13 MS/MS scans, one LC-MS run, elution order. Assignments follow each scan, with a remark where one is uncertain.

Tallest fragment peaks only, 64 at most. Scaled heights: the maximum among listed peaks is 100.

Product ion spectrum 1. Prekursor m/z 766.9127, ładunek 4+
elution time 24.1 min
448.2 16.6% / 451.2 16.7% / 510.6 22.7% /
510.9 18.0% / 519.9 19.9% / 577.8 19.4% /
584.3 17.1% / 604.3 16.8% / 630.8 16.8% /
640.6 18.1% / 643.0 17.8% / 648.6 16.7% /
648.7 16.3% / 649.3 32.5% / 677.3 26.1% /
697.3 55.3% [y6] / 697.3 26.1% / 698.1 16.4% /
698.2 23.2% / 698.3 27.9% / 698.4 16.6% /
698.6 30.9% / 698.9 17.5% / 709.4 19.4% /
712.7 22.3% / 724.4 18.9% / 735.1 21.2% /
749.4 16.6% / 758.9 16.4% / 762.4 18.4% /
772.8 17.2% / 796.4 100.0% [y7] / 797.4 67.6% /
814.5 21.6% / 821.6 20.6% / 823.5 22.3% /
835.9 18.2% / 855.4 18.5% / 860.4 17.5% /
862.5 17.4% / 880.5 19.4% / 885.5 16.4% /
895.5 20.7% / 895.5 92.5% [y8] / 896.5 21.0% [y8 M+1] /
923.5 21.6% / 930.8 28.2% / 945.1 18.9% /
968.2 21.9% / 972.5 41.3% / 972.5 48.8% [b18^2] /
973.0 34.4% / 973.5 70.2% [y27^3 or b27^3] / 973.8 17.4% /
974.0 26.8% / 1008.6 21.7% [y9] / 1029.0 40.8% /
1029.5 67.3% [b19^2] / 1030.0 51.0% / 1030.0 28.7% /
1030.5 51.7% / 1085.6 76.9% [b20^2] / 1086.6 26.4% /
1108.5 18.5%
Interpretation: FKHTVSTKKSDANLAEADIIVVNGHEIK
Probability correct: 0.90
Runners-up: none
Source protein: Glyceraldehyde-3-phosphate dehydrogenase (gapC, Q43311); Residues: 60-87

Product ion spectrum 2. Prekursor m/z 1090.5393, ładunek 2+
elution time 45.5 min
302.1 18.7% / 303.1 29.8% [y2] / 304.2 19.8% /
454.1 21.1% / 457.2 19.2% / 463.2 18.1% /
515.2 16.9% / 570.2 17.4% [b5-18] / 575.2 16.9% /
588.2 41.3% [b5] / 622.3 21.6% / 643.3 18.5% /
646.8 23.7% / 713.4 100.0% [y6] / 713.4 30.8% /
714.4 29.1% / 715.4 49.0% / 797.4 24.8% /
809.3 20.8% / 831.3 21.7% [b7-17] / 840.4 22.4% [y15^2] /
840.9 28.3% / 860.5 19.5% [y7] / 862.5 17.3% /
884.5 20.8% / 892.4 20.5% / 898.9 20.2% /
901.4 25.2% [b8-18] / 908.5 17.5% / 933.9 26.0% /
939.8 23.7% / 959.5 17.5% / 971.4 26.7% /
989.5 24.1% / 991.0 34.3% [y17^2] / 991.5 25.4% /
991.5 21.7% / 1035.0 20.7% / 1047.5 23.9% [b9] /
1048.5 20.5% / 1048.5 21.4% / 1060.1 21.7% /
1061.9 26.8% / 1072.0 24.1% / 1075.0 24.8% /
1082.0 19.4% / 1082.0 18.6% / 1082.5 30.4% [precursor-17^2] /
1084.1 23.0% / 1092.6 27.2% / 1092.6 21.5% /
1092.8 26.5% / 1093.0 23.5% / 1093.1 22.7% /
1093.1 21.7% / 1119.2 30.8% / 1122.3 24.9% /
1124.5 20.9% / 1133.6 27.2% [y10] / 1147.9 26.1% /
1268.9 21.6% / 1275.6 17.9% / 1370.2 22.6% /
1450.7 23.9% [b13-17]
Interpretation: TVWNSPYAQSDAFPLTVQR
Probability correct: 0.90
Runners-up: none
Source protein: 2-oxoglutarate decarboxylase (2-ogdc, A0A2Z5WHY1); Residues: 405-423

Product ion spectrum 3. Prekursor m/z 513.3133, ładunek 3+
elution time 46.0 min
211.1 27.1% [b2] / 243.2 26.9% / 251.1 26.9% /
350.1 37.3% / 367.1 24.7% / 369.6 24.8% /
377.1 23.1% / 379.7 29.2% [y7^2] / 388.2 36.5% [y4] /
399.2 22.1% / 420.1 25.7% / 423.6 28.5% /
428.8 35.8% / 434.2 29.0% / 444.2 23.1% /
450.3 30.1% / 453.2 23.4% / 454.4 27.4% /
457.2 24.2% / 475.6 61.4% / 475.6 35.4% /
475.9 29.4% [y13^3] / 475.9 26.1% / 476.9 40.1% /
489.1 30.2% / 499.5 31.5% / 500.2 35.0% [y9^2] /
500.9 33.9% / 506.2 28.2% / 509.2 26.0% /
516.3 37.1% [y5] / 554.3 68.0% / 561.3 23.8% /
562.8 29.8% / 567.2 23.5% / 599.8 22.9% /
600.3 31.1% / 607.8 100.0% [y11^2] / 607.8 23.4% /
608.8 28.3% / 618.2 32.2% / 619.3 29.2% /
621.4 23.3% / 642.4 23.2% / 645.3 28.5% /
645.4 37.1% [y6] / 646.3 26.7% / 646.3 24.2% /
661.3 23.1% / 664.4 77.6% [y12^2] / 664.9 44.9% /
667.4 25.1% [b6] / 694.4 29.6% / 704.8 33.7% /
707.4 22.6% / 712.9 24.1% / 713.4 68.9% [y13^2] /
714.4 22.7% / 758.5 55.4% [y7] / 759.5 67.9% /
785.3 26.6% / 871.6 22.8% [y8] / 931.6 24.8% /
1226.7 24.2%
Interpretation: LPITNQLIEKALGK
Probability correct: 0.99
Runners-up: none
Source protein: 60S large subunit ribosomal protein uL30 (A0A7L5NWJ9); Residues: 162-175

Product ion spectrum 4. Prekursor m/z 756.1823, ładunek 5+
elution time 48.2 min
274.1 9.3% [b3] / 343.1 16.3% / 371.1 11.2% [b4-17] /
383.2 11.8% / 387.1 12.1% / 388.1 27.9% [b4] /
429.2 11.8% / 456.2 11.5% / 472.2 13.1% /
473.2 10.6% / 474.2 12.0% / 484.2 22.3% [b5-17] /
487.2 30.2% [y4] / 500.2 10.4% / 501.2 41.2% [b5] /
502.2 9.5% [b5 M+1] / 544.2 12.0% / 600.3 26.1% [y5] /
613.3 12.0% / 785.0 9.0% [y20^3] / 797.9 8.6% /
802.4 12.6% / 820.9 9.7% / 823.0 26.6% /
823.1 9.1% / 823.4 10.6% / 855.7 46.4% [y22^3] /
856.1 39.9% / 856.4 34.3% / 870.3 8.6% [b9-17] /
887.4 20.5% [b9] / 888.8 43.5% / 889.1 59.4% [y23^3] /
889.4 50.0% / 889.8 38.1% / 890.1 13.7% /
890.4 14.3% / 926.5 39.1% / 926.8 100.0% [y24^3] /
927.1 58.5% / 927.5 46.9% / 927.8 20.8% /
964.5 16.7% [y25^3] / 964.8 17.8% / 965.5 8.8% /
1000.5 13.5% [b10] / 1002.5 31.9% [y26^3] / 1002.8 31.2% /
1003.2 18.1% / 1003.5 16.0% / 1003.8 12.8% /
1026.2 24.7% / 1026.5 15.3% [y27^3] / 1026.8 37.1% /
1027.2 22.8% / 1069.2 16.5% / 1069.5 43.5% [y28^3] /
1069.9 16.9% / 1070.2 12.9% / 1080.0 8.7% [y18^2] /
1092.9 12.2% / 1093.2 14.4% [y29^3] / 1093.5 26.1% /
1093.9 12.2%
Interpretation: SDANLAEADIIVVNGHEIKC[Carbamidomethyl]IMATRNPEDLPWGK
Probability correct: 0.90
Runners-up: none
Source protein: Glyceraldehyde-3-phosphate dehydrogenase (gapC, Q43311); Residues: 69-102

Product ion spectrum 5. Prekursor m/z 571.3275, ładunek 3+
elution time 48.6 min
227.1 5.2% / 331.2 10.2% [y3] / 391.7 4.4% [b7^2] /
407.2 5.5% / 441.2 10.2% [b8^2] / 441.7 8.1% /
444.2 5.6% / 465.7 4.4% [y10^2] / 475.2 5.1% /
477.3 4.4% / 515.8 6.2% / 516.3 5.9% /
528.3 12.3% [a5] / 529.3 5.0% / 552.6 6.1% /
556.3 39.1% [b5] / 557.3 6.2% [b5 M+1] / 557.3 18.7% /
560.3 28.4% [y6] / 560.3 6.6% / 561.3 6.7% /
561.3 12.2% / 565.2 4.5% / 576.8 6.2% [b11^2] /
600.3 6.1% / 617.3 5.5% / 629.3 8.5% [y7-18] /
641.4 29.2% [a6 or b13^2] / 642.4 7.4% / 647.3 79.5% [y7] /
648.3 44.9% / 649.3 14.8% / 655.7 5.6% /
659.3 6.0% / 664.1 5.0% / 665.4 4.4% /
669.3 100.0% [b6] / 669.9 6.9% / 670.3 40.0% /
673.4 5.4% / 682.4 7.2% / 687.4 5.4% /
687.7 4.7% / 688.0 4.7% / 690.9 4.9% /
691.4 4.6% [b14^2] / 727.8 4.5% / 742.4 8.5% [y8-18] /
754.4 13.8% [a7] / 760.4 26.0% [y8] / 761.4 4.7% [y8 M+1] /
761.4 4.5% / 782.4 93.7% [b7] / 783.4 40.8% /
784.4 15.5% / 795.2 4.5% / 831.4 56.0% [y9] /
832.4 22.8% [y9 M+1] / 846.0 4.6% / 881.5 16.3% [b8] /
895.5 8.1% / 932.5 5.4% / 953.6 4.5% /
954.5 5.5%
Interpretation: HIAAYLLVALSGATPSK
Probability correct: 0.99
Runners-up: none
Source protein: 60S large subunit ribosomal protein P2 (A0A7L5NVS3); Residues: 3-19

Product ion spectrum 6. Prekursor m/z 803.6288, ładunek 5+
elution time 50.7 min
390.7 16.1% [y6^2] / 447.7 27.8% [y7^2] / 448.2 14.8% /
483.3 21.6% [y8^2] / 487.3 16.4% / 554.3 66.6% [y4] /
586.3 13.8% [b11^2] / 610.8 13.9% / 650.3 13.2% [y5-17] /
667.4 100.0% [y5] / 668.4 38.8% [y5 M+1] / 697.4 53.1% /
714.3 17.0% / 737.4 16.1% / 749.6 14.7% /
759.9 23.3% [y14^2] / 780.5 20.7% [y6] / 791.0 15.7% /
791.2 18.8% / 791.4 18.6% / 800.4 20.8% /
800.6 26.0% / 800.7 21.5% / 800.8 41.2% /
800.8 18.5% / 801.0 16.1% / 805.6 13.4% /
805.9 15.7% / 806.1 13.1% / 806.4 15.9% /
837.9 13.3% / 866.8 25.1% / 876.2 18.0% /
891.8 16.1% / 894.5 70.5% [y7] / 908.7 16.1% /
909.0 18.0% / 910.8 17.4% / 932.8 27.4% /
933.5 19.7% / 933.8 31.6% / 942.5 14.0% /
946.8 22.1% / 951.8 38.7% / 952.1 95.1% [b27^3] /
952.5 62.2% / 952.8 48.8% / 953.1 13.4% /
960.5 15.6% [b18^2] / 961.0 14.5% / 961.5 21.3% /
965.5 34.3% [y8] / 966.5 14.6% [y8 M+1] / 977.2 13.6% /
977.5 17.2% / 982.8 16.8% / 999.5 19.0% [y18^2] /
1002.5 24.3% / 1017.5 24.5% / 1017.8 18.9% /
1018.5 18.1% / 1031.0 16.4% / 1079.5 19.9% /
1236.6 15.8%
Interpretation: AAEIKNGRLAM[Oxidation]IGMFGLEVQNHVTAQGPVANLIEHLR
Probability correct: 0.75
Runners-up: AAEIKNGRLAMIGM[Oxidation]FGLEVQNHVTAQGPVANLIEHLR, 0.15
Same sequence; the site is what is uncertain.

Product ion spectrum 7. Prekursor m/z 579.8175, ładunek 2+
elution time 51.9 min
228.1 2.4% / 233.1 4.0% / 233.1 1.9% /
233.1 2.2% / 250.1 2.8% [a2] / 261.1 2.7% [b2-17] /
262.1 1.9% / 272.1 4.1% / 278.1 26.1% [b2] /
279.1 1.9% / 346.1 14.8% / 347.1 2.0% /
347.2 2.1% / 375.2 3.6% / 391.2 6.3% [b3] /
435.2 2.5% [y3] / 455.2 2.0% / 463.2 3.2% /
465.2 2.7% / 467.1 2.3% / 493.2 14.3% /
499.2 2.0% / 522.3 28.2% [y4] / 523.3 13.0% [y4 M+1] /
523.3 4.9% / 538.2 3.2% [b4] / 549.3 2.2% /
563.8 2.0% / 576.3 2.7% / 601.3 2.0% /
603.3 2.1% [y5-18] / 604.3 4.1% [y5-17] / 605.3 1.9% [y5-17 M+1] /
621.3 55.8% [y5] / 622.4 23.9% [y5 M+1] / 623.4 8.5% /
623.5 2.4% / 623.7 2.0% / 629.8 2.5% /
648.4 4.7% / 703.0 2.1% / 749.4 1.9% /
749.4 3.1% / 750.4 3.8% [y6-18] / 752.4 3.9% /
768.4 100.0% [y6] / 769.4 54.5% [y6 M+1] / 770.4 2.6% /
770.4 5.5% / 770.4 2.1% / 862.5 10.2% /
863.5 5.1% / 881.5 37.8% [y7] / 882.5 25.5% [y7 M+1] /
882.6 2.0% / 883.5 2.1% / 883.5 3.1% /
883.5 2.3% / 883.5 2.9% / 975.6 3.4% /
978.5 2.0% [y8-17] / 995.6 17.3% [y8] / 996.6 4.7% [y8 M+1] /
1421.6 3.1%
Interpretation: YNIFVSFLR
Probability correct: 0.99
Runners-up: none
Source protein: Large ribosomal subunit protein bL20c (rpl20, P07133); Residues: 79-87

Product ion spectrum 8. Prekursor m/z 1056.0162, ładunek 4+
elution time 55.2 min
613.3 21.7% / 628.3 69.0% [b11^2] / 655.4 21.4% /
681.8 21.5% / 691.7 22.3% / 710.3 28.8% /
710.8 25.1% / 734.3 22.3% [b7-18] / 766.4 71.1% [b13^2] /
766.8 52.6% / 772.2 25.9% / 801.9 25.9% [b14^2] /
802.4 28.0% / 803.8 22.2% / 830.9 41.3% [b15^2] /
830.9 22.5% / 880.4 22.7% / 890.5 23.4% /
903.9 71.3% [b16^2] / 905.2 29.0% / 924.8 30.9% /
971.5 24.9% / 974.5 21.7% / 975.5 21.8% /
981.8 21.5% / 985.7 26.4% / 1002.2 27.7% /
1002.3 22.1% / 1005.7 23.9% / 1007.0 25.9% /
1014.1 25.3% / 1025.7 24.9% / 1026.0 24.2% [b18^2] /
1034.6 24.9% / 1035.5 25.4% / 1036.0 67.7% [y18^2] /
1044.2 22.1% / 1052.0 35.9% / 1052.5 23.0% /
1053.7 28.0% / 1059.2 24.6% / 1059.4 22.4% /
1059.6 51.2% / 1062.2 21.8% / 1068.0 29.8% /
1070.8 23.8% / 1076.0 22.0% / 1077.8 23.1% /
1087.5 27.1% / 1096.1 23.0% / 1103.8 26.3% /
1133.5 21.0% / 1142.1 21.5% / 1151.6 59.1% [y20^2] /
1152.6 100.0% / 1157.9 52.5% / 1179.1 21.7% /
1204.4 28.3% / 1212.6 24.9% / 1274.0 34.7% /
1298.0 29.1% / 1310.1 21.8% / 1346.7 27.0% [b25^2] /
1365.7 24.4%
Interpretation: TTMAALYTHHQYIAGFIMTGAFAHGAIFFIRDFDEEK
Probability correct: 0.90
Runners-up: none
Source protein: Photosystem I P700 chlorophyll a apoprotein A2 (psaB, P19431); Residues: 366-402

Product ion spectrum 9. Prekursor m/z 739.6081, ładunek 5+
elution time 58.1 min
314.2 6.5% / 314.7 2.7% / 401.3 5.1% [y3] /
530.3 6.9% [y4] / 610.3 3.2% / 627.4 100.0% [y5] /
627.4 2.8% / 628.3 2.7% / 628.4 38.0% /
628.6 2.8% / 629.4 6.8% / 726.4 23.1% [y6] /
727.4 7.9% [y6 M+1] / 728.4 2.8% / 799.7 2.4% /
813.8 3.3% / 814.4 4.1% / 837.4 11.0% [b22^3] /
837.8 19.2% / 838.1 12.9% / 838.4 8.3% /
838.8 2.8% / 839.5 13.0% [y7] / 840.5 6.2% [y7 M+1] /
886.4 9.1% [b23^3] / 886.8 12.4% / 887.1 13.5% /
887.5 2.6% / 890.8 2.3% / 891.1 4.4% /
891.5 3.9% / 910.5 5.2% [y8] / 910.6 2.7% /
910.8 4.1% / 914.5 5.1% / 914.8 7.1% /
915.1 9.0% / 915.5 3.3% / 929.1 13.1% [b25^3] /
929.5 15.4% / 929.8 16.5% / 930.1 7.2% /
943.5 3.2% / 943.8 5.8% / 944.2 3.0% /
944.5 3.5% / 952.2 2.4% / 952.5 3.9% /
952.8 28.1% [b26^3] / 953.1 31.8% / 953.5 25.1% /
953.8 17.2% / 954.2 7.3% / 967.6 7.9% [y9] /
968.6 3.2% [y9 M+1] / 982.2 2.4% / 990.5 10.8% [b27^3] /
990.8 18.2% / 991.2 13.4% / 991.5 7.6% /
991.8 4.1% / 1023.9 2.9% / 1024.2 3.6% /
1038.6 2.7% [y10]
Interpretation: NPNALERFRVSEVFHGRLAMLAFAGALVPELLR
Probability correct: 0.90
Runners-up: none
Source protein: Chloroplast light-harvesting complex I protein (Lhca9, A8HPE0); Residues: 406-438

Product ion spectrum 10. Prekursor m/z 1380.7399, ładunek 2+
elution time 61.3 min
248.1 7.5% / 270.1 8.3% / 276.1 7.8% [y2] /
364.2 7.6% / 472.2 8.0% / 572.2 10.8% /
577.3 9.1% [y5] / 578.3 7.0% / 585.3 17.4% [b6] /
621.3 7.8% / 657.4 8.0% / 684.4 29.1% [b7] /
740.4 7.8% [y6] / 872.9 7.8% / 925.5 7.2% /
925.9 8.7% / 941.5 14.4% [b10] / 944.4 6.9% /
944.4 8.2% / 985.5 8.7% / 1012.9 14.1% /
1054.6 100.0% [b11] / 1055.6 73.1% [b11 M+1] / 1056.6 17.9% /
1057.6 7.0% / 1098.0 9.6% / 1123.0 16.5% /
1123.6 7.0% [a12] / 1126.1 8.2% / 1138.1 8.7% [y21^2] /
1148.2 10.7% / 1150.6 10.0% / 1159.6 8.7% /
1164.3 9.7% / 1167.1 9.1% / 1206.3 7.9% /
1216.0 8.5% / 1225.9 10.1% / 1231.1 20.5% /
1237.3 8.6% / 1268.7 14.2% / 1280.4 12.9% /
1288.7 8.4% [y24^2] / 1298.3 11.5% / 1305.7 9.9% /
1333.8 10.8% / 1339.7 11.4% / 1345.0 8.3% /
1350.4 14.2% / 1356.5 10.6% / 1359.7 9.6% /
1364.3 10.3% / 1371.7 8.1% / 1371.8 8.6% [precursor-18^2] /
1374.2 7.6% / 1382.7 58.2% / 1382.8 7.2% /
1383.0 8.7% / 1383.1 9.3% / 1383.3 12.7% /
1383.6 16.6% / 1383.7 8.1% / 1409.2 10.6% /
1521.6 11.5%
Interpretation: LAMLGVVGSLIPELQGQGAWYTLSEK
Probability correct: 0.90
Runners-up: none

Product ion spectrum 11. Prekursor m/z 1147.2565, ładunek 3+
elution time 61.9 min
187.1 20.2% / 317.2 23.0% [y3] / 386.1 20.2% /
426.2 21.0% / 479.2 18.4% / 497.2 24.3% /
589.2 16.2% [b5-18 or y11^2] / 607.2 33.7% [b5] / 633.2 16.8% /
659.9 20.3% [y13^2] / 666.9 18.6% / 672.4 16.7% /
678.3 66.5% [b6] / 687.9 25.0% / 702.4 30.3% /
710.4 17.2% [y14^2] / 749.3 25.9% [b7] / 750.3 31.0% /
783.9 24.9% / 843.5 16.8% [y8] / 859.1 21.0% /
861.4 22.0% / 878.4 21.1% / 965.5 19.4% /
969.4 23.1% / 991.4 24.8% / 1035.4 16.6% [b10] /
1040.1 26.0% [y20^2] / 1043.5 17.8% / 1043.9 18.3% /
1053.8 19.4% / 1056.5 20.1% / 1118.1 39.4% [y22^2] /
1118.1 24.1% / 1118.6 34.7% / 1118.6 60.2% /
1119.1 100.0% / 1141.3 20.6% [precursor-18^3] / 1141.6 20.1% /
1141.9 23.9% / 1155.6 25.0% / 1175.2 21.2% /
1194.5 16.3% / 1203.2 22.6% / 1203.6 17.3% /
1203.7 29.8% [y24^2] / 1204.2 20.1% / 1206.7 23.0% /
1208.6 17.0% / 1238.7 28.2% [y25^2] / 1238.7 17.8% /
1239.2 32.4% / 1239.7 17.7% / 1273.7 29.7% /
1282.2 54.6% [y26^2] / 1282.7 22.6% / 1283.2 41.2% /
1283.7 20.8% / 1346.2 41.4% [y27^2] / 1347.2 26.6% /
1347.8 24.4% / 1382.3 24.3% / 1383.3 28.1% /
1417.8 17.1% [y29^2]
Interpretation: GAWYEAAQSAGIGVNEVAVFTAAYGIAEVARGLK
Probability correct: 0.90
Runners-up: none
Source protein: Chloroplast light-harvesting complex I protein (Lhca7, A8HPD3); Residues: 229-262

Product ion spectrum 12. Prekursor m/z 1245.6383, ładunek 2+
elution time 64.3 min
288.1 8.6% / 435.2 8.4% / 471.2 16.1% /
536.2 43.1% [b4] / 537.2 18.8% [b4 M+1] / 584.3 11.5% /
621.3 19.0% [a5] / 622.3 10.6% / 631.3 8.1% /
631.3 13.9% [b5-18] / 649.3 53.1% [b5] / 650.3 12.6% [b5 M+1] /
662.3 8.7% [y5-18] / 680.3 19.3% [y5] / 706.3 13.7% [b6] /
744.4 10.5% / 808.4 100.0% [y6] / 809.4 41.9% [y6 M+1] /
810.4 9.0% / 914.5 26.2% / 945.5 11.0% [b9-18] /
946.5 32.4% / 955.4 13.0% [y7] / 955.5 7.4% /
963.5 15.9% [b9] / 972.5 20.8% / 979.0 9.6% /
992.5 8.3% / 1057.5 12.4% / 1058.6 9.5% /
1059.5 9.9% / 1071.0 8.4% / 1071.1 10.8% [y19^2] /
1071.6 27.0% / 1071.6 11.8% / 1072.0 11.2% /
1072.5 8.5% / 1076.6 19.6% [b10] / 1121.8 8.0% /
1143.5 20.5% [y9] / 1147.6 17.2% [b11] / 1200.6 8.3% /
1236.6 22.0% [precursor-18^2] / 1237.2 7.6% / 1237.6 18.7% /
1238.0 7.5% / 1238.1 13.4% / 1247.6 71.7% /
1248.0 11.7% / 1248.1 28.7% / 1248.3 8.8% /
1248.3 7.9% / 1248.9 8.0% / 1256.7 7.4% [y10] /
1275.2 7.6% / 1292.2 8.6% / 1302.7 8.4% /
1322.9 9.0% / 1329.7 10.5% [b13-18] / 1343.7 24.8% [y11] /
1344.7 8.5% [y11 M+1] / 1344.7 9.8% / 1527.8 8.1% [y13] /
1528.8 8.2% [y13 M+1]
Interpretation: YSVWIGGSILASLSTFQSM[Oxidation]WIK
Probability correct: 0.99
Runners-up: none
Source protein: Actin (O65204); Residues: 339-360

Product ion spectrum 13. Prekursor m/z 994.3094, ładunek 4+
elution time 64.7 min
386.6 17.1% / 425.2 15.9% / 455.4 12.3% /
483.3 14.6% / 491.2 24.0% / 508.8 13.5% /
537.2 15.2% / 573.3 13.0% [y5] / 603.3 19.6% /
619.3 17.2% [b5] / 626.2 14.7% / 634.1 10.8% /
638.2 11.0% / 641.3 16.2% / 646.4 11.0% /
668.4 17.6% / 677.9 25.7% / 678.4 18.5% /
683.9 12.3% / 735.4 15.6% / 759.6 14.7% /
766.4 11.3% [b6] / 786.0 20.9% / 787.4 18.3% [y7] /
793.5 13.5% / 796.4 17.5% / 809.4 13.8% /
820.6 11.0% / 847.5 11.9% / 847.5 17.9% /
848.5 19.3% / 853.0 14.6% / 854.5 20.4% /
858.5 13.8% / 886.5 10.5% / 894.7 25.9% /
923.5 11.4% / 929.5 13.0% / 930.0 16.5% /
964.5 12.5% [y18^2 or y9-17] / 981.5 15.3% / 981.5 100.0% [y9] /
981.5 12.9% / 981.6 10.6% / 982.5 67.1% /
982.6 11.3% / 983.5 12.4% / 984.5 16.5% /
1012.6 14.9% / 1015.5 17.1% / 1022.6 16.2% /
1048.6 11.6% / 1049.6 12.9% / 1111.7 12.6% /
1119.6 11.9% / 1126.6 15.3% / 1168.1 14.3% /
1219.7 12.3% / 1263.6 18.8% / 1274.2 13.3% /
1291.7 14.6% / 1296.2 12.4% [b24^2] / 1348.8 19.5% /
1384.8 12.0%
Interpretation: LYVGWFGVLMIPTLLTAATVFIIAFIAAPPVDIDGIR
Probability correct: 0.60
Runners-up: anything else, 0.40

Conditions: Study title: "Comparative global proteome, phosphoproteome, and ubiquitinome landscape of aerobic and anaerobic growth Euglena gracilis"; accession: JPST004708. The sample was obtained from Euglena gracilis. The sample: strain: NIES-48; material: cells; treatment: aerobic; medium: nitrogen-free modified Cramer-Myers medium pH 3.5; extract: K-epsilon-GG ubiquitin remnant peptide enrichment; method: timsTOF HT, 60 min gradient, DDA. The proteins underwent trypsin digestion. Expect fragment mass errors of up to 0.5 m/z.